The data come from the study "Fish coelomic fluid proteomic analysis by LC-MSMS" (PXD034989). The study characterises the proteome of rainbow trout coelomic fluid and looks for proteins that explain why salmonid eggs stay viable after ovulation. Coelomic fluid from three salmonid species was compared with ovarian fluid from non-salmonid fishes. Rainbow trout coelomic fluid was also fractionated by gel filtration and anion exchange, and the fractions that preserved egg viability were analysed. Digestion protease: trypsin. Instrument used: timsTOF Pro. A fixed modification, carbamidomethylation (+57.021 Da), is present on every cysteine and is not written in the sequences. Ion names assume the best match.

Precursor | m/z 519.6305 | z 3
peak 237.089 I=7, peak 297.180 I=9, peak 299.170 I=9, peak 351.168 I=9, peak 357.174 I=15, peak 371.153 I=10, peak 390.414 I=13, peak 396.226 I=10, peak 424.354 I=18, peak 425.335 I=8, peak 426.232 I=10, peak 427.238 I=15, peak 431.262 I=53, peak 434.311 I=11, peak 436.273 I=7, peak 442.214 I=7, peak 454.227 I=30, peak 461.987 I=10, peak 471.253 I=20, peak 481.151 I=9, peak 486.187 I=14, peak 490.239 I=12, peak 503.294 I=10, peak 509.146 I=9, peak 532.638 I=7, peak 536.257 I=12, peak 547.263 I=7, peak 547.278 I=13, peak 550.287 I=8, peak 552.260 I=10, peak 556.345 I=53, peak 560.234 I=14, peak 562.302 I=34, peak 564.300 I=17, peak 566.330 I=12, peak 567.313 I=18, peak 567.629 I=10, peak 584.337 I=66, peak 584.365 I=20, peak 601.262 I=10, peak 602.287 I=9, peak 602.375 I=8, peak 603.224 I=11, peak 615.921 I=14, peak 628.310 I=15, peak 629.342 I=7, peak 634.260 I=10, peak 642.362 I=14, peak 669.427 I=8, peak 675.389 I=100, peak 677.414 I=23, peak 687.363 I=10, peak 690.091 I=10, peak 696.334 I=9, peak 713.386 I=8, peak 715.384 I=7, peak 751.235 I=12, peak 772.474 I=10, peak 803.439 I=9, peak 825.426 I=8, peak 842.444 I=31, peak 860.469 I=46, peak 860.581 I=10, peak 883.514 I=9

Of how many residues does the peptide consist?
14 residues.

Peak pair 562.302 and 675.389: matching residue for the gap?
The distance between the peaks is 113.087, which fits the residue mass of leucine or isoleucine (L/I), 113.084.

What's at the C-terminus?
K = lysine.

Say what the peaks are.
y4 (431.262), y5 +M (562.302), y6 +L (675.389), y7 +Q (803.439), y8 +G (860.469), b4 (471.253), b5 +I (584.337), b4-NH3 (454.227), b5-H2O (566.330), b5-NH3 (567.313), a5 (556.345), int(IGQ) (299.170)

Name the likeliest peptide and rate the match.
* KIDNIIGQLMNGLK, confident

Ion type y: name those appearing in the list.
y4, y5, y6, y7 and y8.

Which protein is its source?
Ectonucleotide pyrophosphatase/phosphodiesterase family member 2 isoform X1 (enpp2l, A0A6P6LXC1, Carassius auratus), residues 349 to 362; it is shared, with other genes numbering 25.

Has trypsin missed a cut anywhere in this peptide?
Missed sites: 1, after K1.